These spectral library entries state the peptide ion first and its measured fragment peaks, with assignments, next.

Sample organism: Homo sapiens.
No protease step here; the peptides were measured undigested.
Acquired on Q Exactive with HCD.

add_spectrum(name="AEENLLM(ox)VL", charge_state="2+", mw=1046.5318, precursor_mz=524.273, mz_values=np.array([73.066,73.085,74.061,75.045,84.045,84.081,86.097,87.045,89.060,102.055,104.071,111.044,113.060,118.086,119.049,120.081,122.082,123.117,124.081,129.055,129.091,129.102,131.070,132.102,133.065,133.086,136.076,147.102,149.081,155.082,155.099,166.086,173.092,177.112,180.102,184.073,185.117,187.096,193.086,197.129,201.087,203.127,205.106,207.065,208.155,215.139,217.082,219.116,219.135,221.139,223.117,228.134,231.170,243.134,244.096,247.111,261.125,262.202,293.115,324.180,330.129,335.674,339.166,341.217,357.176,360.195,374.210,378.206,409.192,444.169,446.182,452.250,459.197,468.196,488.253,489.181,491.293,512.237,529.263,540.226,557.257,599.283,600.274,617.293,625.315,653.314,670.339,674.386,683.342,721.301,753.373,772.352,782.415,783.446,787.480,799.364,800.350,802.354,817.372,916.485]), intensity_values=np.array([19,2,3,10,6,3,100,5,16,13,4,2,6,2,8,18,6,3,2,3,4,5,16,49,2,15,6,26,10,4,2,7,21,6,4,2,2,2,3,6,21,7,3,3,3,4,2,9,3,4,2,2,23,14,4,6,8,3,2,4,3,5,2,2,4,6,2,9,9,3,2,3,3,4,3,3,3,3,4,3,13,3,2,3,4,6,12,3,4,3,3,2,2,2,4,2,7,2,8,2]), ion=["","","","","imm E-18","","imm L/I","","","imm E","","","","","","","","","","","","","","y1","","","","","","","","","a2","","","","","","","","b2","","","","","","","","","","","","y2","","","","","","","","b3","","int. ENL-18","int. NLL","int. ENL","y3-18","int. LLM(ox)","y3","","b4","","","","","int. NLLM(ox)","","y4","","a5","b5-17","b5","","","","","b6-17","b6","","","","b7-64","","","","","b7-18","b7-17","","b7",""])
Confidence: 99%

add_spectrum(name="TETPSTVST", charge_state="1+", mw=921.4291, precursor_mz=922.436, mz_values=np.array([65.592,65.700,70.066,74.061,84.082,85.029,97.071,126.055,127.039,129.102,138.055,145.049,147.102,163.060,168.066,173.092,185.092,186.076,199.107,201.123,204.086,207.098,231.097,236.036,244.129,250.118,262.140,268.129,286.141,292.061,301.139,302.135,325.113,329.133,332.145,335.080,339.203,344.055,347.170,349.188,351.168,357.214,362.066,363.074,367.198,369.177,383.190,385.209,387.190,391.182,413.208,418.092,427.184,431.215,436.102,445.195,450.233,454.230,462.201,468.248,472.243,486.255,498.218,514.252,516.231,524.116,534.242,537.264,543.788,555.278,563.246,569.291,573.290,579.281,581.256,591.299,597.285,598.155,599.169,599.265,615.297,617.277,630.263,654.312,662.322,670.334,671.324,674.338,680.325,688.350,692.346,698.334,701.301,716.345,719.309,767.358,785.368,803.369,886.419,904.423]), intensity_values=np.array([3,3,8,3,3,7,3,3,4,6,8,11,8,6,6,26,2,6,3,3,11,3,8,2,2,4,30,21,13,8,3,60,6,14,13,4,3,6,3,2,2,9,16,2,21,3,8,28,3,40,3,4,3,6,30,15,2,6,2,14,14,10,8,2,8,3,35,2,2,15,6,3,13,2,14,100,7,10,3,22,7,9,8,2,3,3,3,4,27,3,20,56,3,38,48,4,7,6,2,8]), ion=["","","imm P","a1","","","","","","","","","","","","","","","","","","y2","b2","","","","","int. TPS-18","int. TPS","","","","","","b3","","","","","","","","","","","","","int. PSTV","int. TPST","","","","","","","","","","","","int. PSTVS","","b5-18","","b5","","","","","","","","y6-18","","","y6","","","","b6-18","","b6","","","","","","y7-18","","a7","y7","b7-18","","b7","","","b8-18","","","prec-18"])
Confidence: 99%

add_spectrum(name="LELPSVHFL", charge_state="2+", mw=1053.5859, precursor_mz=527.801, mz_values=np.array([73.065,73.085,74.061,75.045,77.710,84.045,84.081,86.097,87.045,89.060,101.060,102.055,104.071,105.066,110.072,113.060,116.071,118.087,119.050,120.081,122.081,123.117,129.055,129.091,129.102,131.070,132.102,133.085,136.075,141.066,143.118,147.102,149.081,159.077,166.087,169.133,171.113,183.149,185.116,187.072,187.144,197.128,201.124,203.127,211.144,215.139,216.098,217.134,217.155,221.139,233.149,237.135,243.134,245.129,245.187,249.122,262.201,277.119,279.169,280.166,284.160,285.134,298.176,300.155,324.166,334.139,350.195,352.160,356.219,375.204,379.162,393.225,406.737,416.229,421.219,429.268,430.274,433.210,441.246,506.308,515.301,516.292,534.304,540.292,550.273,568.288,586.302,602.330,624.286,663.358,681.369,689.371,699.381,717.393,766.338,794.456,810.413,812.465,923.491,941.505]), intensity_values=np.array([14,1,7,8,2,2,1,84,3,3,2,6,2,3,5,3,1,10,1,14,3,1,1,2,1,11,13,2,2,2,2,13,5,3,2,3,2,3,1,4,1,4,1,2,3,51,7,1,4,2,11,2,100,2,1,1,2,2,3,3,1,5,2,2,2,3,20,3,5,2,1,5,6,20,15,1,2,1,1,2,3,2,5,3,2,13,1,7,2,2,8,2,54,2,1,2,1,22,2,4]), ion=["","","","","","imm E-18","","imm L/I","","","","imm E","","","imm H","","","","","imm F","","","","","","","y1","","","","","","","","","","","int. LP-28","","","","","","","int. LP","a2","","","","","","int. VH","b2","","","","","","y2","int. LPS-18","int. PSV","int. HF","int. LPS","","int. SVH","","y6^2+","","b3","","","","y7^2+","y3","int. PSVH","","","","","","y4","","","","","int. PSVHF","","y5","","","y6-18","","y6","","","y7-18","","y7","b8","y8"])
Confidence: 99%

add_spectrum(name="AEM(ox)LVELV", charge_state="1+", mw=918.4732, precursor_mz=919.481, mz_values=np.array([70.066,72.082,73.065,75.045,76.592,84.081,86.097,120.048,120.081,122.081,129.102,131.070,132.102,136.076,147.102,148.043,149.081,201.087,213.160,217.082,229.118,231.170,233.131,243.134,245.128,256.129,261.126,277.085,279.170,300.156,304.212,314.170,316.150,330.110,332.200,342.203,348.122,356.217,360.194,372.158,376.224,390.168,397.206,402.168,413.241,415.217,416.178,418.164,431.232,433.211,443.195,443.235,444.214,447.191,455.286,459.154,461.206,468.287,471.228,477.164,486.274,489.240,496.277,504.282,514.277,515.252,517.231,529.269,532.280,542.267,560.275,562.247,572.237,574.273,576.230,590.248,600.269,602.321,607.310,618.281,625.317,628.339,639.335,644.296,655.365,661.323,671.306,673.354,674.339,685.323,689.316,703.330,738.402,757.382,774.404,784.390,788.384,802.401,805.445,901.477]), intensity_values=np.array([5,7,7,3,2,4,13,11,5,2,5,5,2,2,15,3,3,6,4,7,5,5,6,8,3,3,16,9,2,4,3,3,11,5,6,11,91,5,22,9,8,8,4,5,4,6,2,8,4,23,3,3,3,11,4,5,100,2,12,3,2,16,17,2,2,8,5,3,36,8,64,3,11,2,4,15,5,6,2,3,18,4,2,6,4,12,8,7,4,3,54,8,12,4,6,4,3,19,4,3]), ion=["","imm V","","","","","imm L/I","","","","","","","","","","","b2","y2-18","","int. VE","y2","int. M(ox)L-28","int. EL","","","int. M(ox)L","int. EM(ox)","","","","","","","","y3-18","b3","","int. M(ox)LV","int. EM(ox)L-18","","int. EM(ox)L","b4-64","","","","","","","a4","b4-18","","","","int. LVEL","","b4","","","","","int. EM(ox)LV","b5-64","","","","","","a5","b5-18","b5","","","","","","","","","","b6-64","","","","","a6","b6-18","","","","b6","","b7-64","","a7","b7-18","","b7","","prec-18"])
Confidence: 85%
Competing matches: SMEIEVLV (confidence 15%)

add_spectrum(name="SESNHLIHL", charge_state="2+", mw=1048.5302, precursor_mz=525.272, mz_values=np.array([84.045,84.081,86.097,101.071,101.108,102.055,104.071,110.072,120.081,122.081,123.117,126.055,129.102,132.102,136.076,154.050,156.076,159.077,165.102,171.077,187.072,189.087,197.129,201.087,202.107,203.139,215.139,216.098,217.082,226.119,227.103,242.150,243.133,244.129,249.123,251.150,260.160,266.125,267.107,269.161,276.135,277.116,316.698,324.217,329.219,339.203,357.213,362.183,364.234,365.195,373.719,380.673,382.245,395.235,397.219,402.210,403.749,417.235,433.258,437.215,437.723,445.272,445.726,451.214,452.224,459.265,459.719,468.271,468.727,472.750,481.757,495.330,496.282,516.292,516.754,527.221,555.217,561.315,565.309,632.391,640.299,652.404,668.298,674.391,675.384,692.409,702.368,746.441,753.394,763.376,764.357,774.438,781.382,785.487,789.459,805.497,833.462,914.532,918.448,920.521]), intensity_values=np.array([9,65,72,12,12,12,6,100,27,7,5,5,60,31,7,10,5,5,6,10,5,52,6,5,18,9,5,5,42,14,12,17,15,17,8,14,11,9,5,52,6,9,5,6,5,10,31,4,5,6,6,6,12,6,28,7,8,31,9,8,4,5,20,4,11,9,24,10,14,6,5,11,7,12,13,6,10,13,13,10,5,7,27,5,9,51,7,6,5,4,4,6,39,7,16,9,25,5,4,10]), ion=["imm E-18","","imm L/I","","","imm E","","imm H","","","","","","y1","","","","","","","","a2","","","","","","","b2","","","","","","","y2-18","","","","y2","","","y5^2+","","","","","","y3-18","int. NHL","y6^2+","","y3","","","","","y7^2+","","","","","","b8-17^2+","int. SNHL","","","","","y8-18^2+","y8^2+","y4","","","prec-17^2+","a5","b5","","","y5","","","b6","","","","","","a7","b7-18","b7-17","","b7","","","","y7","","b8",""])
Confidence: 99%